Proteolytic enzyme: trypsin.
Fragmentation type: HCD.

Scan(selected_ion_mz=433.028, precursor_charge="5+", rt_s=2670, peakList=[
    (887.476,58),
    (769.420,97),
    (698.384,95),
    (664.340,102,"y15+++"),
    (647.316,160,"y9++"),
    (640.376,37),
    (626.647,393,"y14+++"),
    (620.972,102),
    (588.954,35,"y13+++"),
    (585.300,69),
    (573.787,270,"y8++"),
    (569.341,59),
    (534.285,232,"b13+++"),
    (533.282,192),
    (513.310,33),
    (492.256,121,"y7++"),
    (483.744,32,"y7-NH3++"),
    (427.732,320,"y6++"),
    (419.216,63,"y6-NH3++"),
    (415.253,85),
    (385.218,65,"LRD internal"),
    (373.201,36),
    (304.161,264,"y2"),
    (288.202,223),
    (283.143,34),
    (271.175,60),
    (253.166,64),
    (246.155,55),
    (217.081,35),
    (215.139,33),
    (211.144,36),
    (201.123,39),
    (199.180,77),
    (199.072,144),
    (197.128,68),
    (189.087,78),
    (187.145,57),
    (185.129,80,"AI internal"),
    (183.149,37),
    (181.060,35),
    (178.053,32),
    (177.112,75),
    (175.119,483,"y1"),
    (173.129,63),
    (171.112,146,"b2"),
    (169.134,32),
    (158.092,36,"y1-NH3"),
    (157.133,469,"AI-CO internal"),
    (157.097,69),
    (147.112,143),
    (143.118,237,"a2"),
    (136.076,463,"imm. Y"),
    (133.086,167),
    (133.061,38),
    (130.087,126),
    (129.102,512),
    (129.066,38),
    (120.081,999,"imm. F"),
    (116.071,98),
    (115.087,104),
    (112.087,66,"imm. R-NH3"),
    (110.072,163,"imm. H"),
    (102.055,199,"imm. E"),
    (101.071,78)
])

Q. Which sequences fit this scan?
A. VAILRDAEFYEHRKEER, 99%

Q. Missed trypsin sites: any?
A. Yes: after R5, R13 and K14 (3 in all).

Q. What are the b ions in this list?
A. b2 and b13.